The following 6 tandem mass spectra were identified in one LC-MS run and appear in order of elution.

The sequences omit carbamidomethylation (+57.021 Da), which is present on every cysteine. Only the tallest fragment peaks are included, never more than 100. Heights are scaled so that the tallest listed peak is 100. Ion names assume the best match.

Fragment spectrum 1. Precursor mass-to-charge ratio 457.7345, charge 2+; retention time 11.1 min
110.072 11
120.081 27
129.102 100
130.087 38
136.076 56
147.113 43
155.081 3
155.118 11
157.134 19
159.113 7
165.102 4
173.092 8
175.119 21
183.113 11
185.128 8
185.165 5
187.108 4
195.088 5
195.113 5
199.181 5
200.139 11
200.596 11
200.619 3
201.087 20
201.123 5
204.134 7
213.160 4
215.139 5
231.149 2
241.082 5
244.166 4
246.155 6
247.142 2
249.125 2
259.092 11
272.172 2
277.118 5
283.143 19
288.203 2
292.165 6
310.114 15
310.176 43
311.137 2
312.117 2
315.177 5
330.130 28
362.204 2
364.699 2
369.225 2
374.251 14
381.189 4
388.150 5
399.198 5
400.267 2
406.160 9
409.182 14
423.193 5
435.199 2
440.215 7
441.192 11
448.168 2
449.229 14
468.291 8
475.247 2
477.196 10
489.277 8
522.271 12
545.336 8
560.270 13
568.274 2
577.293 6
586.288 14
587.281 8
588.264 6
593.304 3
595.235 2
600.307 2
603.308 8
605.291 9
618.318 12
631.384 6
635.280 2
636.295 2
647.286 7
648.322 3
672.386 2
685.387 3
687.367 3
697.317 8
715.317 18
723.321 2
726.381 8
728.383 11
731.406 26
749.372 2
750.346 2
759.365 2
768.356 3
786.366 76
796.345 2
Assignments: y1 +K (147.113), y2 +Y (310.176), y4 +EF (586.288), y6 +AE (786.366), b2 +KA (200.139), b5 +EEF (605.291), b6 +Y (768.356), y1-H2O (129.102), y1-NH3 (130.087), y2-H2O (292.165), y4-H2O (568.274), y5-H2O (697.317), b2-NH3 (183.113), b4-H2O (440.215), b5-H2O (587.281), b5-NH3 (588.264), b6-H2O (750.346), int(AEE-H2O) (312.117), int(AEE) (330.130), int(EEF-H2O) (388.150), int(EEF) (406.160), int(AEEF) (477.196), imm. F (120.081), imm. Y (136.076)
Ranking:
- KAEEFYK (0.99)
Calculated monoisotopic mass: 913.4545 Da | Matched intensity: 50% | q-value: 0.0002

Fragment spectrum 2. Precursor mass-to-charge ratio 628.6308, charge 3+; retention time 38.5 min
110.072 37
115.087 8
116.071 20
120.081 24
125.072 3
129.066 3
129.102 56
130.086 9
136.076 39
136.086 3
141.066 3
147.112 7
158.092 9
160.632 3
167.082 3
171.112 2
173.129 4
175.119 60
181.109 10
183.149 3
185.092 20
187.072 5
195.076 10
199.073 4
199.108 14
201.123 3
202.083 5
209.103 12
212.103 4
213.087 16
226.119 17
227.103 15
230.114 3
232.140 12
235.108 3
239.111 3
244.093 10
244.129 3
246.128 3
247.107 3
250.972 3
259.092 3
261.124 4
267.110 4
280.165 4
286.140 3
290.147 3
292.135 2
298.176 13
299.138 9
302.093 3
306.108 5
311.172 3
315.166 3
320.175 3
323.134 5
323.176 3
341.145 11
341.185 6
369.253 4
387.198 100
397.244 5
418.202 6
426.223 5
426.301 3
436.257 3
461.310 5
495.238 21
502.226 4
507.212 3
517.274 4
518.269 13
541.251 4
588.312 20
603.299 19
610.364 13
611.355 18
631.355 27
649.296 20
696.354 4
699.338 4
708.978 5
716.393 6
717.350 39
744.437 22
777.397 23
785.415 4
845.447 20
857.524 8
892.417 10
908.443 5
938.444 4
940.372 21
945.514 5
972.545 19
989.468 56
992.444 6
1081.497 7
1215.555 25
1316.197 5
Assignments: y1 +R (175.119), y2 +G (232.140), y4 +GE (418.202), y5 +V (517.274), y6 +A (588.312), y7 +E (717.350), y8 +K (845.447), b2 +HA (209.103), b9 (940.372), y1-NH3 (158.092), y7-H2O (699.338), a2 (181.109), int(GEG) (244.093), int(VGE) (286.140), imm. H (110.072)
Ranking:
- HAADEASEEVKEAVGEGR (0.99)
Calculated monoisotopic mass: 1882.8657 Da | Matched intensity: 23% | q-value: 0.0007
Probably mixed in: DPQYYPEPDKFDPDR [z=3] - b2 (213.087), y2 (290.147), b3 (341.145), y3 (387.198), y4 (502.226), y5 (649.296), y7 (892.417), y8 (989.468)

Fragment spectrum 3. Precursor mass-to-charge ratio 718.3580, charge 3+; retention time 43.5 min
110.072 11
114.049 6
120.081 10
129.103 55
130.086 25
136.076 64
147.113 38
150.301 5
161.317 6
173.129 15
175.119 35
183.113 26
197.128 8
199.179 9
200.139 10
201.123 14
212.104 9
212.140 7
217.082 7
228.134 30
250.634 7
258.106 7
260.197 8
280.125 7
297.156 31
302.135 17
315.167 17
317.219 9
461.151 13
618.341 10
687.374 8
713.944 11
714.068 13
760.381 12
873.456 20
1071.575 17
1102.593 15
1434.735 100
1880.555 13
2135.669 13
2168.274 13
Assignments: y1 +K (147.113), y2 +I (260.197), y6 (760.381), b2 +IN (228.134), b3 +S (315.167), y1-H2O (129.103), y1-NH3 (130.086), b3-H2O (297.156), a2 (200.139), int(SEDE) (461.151), imm. Y (136.076)
Ranking:
- INSISEDEYTKLEQENIK (0.90)
Calculated monoisotopic mass: 2152.0536 Da | Matched intensity: 40% | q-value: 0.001

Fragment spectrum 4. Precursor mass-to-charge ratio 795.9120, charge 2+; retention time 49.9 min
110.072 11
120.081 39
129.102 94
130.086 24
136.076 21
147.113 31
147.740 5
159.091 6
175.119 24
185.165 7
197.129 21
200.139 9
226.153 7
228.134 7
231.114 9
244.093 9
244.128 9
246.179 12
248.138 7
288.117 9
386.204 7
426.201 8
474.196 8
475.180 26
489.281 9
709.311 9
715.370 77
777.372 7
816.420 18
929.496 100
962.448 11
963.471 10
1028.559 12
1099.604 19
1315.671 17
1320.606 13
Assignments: y1 +R (175.119), y5 (489.281), y7 +PE (715.370), y8 +T (816.420), y9 +L (929.496), y10 +V (1028.559), y11 +A (1099.604), y13 +TD (1315.671), b4-H2O (474.196), b4-NH3 (475.180), a2 (248.138), int(TDA) (288.117), imm. F (120.081)
Ranking:
- QFTDAVLTPEGSLGR (0.99)
Calculated monoisotopic mass: 1589.8049 Da | Matched intensity: 51% | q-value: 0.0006

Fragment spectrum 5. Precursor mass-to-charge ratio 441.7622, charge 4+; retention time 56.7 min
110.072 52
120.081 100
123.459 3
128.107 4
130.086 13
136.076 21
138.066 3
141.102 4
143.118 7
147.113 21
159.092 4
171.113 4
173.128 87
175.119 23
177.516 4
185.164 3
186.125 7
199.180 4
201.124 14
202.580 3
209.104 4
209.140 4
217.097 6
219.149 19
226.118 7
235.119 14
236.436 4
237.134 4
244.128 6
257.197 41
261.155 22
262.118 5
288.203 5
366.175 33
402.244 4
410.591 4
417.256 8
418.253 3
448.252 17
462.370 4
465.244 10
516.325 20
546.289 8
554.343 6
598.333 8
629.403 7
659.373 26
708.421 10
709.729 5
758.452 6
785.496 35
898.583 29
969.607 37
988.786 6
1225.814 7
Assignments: y1 +R (175.119), y3 +NK (417.256), y4 +V (516.325), y5 +I (629.403), y7 +GV (785.496), y8 +L (898.583), y9 +A (969.607), a2 (219.149), int(LG-CO) (143.118), int(LG) (171.113), int(VT-CO) (173.128), int(VT) (201.124), int(HA) (209.104), int(PH) (235.119), int(FN) (262.118), imm. H (110.072), imm. F (120.081)
Ranking:
- VFNVTPHALGVIVNKR (0.90)
Calculated monoisotopic mass: 1763.0206 Da | Matched intensity: 57% | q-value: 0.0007

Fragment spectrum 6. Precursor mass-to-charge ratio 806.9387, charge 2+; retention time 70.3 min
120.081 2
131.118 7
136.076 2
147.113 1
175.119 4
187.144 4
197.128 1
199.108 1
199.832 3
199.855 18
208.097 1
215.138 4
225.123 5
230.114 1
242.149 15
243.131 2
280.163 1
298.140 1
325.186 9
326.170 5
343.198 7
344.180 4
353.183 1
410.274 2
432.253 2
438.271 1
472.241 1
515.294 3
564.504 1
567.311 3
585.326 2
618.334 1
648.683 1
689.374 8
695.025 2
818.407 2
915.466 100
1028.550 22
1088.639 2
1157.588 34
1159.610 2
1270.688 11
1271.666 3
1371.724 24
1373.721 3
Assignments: y1 +R (175.119), y4 +GTV (432.253), y5 +W (618.334), y6 +A (689.374), y7 +E (818.407), y8 +P (915.466), y9 +I (1028.550), y10 +E (1157.588), y11 +I (1270.688), y12 +T (1371.724), b2 +LQ (242.149), b3 +T (343.198), b5 +IE (585.326), b2-NH3 (225.123), b3-H2O (325.186), b3-NH3 (326.170), b4-H2O (438.271), b5-H2O (567.311), int(TI-CO) (187.144), int(TI-H2O) (197.128), int(TI) (215.138), int(QT) (230.114), int(IE) (243.131), int(PEA) (298.140), int(TIE) (344.180), int(QTIE) (472.241)
Ranking:
- LQTIEIPEAWGTVR (0.99)
Calculated monoisotopic mass: 1611.8621 Da | Matched intensity: 83% | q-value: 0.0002

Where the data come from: The sample under study is from Apis mellifera. Digestion protease: trypsin. These spectra were measured on Q Exactive.